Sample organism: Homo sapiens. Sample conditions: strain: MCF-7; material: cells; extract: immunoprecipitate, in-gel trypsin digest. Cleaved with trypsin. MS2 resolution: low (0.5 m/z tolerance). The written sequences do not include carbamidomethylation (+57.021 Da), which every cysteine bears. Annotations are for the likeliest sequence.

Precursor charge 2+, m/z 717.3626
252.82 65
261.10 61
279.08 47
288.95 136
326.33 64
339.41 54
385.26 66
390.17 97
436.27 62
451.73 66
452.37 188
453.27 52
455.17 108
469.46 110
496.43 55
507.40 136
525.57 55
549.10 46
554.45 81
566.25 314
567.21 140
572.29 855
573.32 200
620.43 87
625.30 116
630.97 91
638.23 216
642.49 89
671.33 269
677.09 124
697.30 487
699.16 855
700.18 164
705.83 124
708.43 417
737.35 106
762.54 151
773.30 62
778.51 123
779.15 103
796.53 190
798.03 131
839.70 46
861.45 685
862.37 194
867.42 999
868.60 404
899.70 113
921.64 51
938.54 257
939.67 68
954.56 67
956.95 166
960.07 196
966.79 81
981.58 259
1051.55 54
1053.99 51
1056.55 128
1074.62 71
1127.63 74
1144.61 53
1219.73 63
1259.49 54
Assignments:
  507.40 y4
  697.30 y5
  796.53 y6
  867.42 y7
  938.54 y8
  1051.55 y9
  496.43 b5
  638.23 b7
  737.35 b8
  1074.62 b10
  1259.49 b12
  620.43 b7-H2O
  1056.55 b10-H2O
  708.43 precursor-H2O^2
  868.60 y7 13C
  939.67 y8 13C
Match: GPLDLAAVW[Trp->Kynurenin]M[Oxidation]QGR - good, 90%
Modified residues: oxidation to kynurenine on W9 and oxidation on M10; Mass error: -1.8 ppm; Explained intensity: 34%; Protein: RecQ-mediated genome instability protein 2 (RMI2, Q96E14); Residues: 51-63; Protein's organism: Homo sapiens; Observed mass: 1432.711 Da